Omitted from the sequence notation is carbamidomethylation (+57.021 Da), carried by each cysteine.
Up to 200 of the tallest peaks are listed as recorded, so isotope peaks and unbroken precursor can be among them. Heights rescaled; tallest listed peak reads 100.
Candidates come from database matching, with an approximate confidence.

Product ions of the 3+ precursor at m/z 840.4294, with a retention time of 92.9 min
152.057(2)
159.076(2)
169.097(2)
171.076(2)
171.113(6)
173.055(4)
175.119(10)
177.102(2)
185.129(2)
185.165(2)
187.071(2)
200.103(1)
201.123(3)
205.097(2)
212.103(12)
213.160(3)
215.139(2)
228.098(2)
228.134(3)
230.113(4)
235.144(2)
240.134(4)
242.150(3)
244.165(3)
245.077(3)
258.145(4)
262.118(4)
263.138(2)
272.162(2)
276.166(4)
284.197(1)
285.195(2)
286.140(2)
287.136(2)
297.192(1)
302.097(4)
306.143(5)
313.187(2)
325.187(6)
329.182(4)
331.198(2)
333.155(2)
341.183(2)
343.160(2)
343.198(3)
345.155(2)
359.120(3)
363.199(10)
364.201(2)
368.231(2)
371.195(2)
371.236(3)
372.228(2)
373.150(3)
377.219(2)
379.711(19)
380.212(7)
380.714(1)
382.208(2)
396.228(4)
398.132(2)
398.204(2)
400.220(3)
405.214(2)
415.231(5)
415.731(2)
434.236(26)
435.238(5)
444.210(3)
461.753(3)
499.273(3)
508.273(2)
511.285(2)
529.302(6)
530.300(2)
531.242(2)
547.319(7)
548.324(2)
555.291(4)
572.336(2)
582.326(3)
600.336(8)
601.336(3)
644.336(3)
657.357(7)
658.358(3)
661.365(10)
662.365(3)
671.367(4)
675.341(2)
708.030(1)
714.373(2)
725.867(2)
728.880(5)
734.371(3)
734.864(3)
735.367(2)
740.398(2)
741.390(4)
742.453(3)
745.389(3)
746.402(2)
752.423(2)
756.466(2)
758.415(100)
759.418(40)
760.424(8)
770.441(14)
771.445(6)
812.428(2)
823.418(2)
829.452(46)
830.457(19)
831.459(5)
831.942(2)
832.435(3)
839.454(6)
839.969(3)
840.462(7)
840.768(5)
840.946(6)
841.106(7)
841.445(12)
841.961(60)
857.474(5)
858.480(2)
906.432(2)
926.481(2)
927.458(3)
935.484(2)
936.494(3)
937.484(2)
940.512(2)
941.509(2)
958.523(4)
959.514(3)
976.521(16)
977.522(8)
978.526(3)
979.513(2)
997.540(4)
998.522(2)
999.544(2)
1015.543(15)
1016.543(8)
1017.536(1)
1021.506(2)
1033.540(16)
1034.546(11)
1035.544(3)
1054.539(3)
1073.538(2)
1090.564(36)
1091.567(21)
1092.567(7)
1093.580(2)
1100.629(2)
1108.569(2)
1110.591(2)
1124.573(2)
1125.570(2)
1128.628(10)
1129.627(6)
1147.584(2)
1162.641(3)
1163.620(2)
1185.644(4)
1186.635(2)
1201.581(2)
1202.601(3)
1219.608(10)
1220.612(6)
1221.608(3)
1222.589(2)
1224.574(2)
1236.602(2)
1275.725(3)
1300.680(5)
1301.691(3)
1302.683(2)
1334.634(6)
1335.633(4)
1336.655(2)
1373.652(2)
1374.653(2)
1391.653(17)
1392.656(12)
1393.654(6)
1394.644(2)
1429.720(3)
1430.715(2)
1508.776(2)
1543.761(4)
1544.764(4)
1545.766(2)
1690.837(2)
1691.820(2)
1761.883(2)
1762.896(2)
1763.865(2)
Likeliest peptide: KELSAAGLSTGIGDEGGFAPNIASTR
Estimated probability: 0.99
Could also be: none
Modified residues: none | Mass error: +0.0 ppm | Explained intensity: 73% | Bonds covered: 22 of 25 | Source protein: Enolase (eno, Q5LQL4) | Taxon: Ruegeria pomeroyi | Order taken from the database: K1-E2, L3-A5
Annotated peaks:
758.415,y7
829.452,y8
759.418,y7 M+1
1090.564,y11
434.236,y4
1091.567,y11 M+1
379.711,y7 2+
830.457,y8 M+1
1391.653,y14
976.521,y9
1033.540,y10
1015.543,b11
770.441,b8
212.103,internal-PN
1392.656,y14 M+1
1034.546,y10 M+1
363.199,y3
1219.608,y12
175.119,y1
1128.628,b12
661.365,y6
760.424,y7 M+2
1016.543,b11 M+1
977.522,y9 M+1
600.336,b6
380.212,y7 2+ M+1
547.319,y5
1092.567,y11 M+2
657.357,b7
1220.612,y12 M+1
1129.627,b12 M+1
325.187,internal-PNI
771.445,b8 M+1
529.302,b5
171.113,internal-GL
1334.634,y13
1393.654,y14 M+2
1300.680,b14
435.238,y4 M+1
857.474,b9
831.459,y8 M+2
415.231,y8 2+
258.145,b2
173.055,internal-GD
997.540,b11-H2O
329.182,b7 2+
1543.761,b17
958.523,b10
302.097,internal-GDE
741.390,y7-NH3
1335.633,y13 M+1
230.113,internal-SAA
262.118,internal-GGF
240.134,b2-H2O
1185.644,b13
1544.764,b17 M+1
276.166,y2
658.358,b7 M+1
1035.544,y10 M+2
644.336,y6-NH3
1221.608,y12 M+2
343.198,internal-LSAA
734.864,b16-H2O 2+
245.077,internal-DE
1429.720,b15
662.365,y6 M+1
242.150,internal-AGL
228.134,internal-NI
1301.691,b14 M+1
201.123,internal-LS
601.336,b6 M+1
978.526,y9 M+2
582.326,b6-H2O
499.273,b11-H2O 2+
359.120,internal-GDEG
187.071,internal-EG
1430.715,b15 M+1
343.160,internal-GIGD
858.480,b9 M+1
185.129,internal-IA
159.076,internal-SA
812.428,y8-NH3
511.285,b5-H2O
940.512,b10-H2O
1073.538,y11-NH3
548.324,y5 M+1
740.398,y7-H2O
415.731,y8 2+ M+1
1374.653,y14-H2O M+1
169.097,internal-AP
205.097,internal-GF
286.140,internal-IGD
572.336,a6
364.201,y3 M+1
371.195,y7-NH3 2+
735.367,b16-H2O 2+ M+1
1690.837,b18
941.509,b10-H2O M+1
1100.629,a12
1373.652,y14-H2O
530.300,b5 M+1
1302.683,b14 M+2
272.162,internal-LSA
313.187,internal-AAGL
998.522,b11-NH3
508.273,b11 2+
287.136,internal-SAAG
333.155,internal-GGFA
1545.766,b17 M+2
177.102,internal-GF-CO
1093.580,y11 M+3
200.103,internal-AAG
380.714,y7 2+ M+2

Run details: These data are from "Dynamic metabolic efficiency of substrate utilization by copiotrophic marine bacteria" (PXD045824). Species listed for the study: Alteromonas macleodii and Ruegeria pomeroyi DSS-3. The peptides come from proteins digested with trypsin. Instrument | Orbitrap Fusion.